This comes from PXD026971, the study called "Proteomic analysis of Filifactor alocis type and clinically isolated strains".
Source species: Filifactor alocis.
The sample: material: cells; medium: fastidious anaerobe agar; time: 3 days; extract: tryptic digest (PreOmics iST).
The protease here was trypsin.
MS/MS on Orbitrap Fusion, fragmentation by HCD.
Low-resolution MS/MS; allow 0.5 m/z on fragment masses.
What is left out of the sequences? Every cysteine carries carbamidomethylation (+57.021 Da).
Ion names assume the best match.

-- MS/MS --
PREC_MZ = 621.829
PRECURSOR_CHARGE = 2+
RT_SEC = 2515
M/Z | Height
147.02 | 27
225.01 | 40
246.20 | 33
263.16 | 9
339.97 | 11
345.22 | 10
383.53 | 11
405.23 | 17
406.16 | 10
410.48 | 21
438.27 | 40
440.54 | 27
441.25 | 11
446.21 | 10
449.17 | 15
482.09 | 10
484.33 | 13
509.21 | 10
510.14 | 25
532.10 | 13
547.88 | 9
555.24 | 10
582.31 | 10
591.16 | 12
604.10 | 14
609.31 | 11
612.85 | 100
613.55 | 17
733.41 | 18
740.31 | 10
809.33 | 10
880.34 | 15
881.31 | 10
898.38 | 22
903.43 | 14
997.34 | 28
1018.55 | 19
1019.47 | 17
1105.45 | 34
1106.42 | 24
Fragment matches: y1 147.02; b2 225.01; y2 246.20; b3 339.97; y3 345.22; a5 482.09; b5 510.14; b6-H2O 591.16; b6 609.31; prec-H2O++ 612.85; prec-NH3++ 613.55; y7 733.41; b7 740.31; b8-H2O 809.33; b9-H2O 880.34; b9-H2O iso1 881.31; b9 898.38; y9 903.43; b10 997.34; y10 1018.55; y11 1105.45; y11 iso1 1106.42
Peptide: HSDAVVMSAVVK
Posterior probability: 0.99
Lower-ranked matches: none found
Mods: none
Chemical formula: C53H91N15O17S
Intensity explained: 65%
Bond coverage: 9 of 11
Organism: Filifactor alocis
Order not fixed by the main ion series: A4-V5, S8-A9